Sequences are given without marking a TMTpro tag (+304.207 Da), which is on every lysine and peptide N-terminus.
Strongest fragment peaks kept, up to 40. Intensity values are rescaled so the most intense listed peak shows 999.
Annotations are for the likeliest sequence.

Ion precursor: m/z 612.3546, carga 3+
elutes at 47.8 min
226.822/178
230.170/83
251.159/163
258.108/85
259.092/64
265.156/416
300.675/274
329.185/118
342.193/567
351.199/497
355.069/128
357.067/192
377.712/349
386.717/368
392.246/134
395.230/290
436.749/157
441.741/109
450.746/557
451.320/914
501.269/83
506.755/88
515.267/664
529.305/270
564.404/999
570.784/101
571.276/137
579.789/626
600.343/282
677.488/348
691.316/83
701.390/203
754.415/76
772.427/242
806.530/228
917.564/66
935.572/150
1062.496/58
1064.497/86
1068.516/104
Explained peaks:
- 258.11: internal-QE
- 259.09: internal-EE
- 265.16: b2 2+
- 300.68: b3 2+
- 342.19: b4-H2O 2+
- 351.20: b4 2+
- 377.71: b5-H2O 2+
- 386.72: b5 2+
- 392.25: b1
- 441.74: b6-H2O 2+
- 450.75: b6 2+
- 451.32: y1
- 506.76: b7-NH3 2+
- 515.27: b7 2+
- 529.31: b2
- 564.40: y2
- 570.78: b8-H2O 2+
- 571.28: b8-NH3 2+
- 579.79: b8 2+
- 600.34: b3
- 677.49: y3
- 701.39: b4
- 754.42: b5-H2O
- 772.43: b5
- 806.53: y4
- 917.56: y5-H2O
- 935.57: y5
Putative peptide: SHATAQEEILK - 0.99
PTMs: only the fixed ones; Molecular formula: C68[13C]14H137N17[15N]4O25; Theoretical neutral mass: 1834.0446 Da; Matched intensity: 84%; Precursor neutral mass: 1834.042 Da; Order not shown by the fragments: none

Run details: Enzyme: trypsin. The spectra were recorded on Orbitrap Fusion Lumos.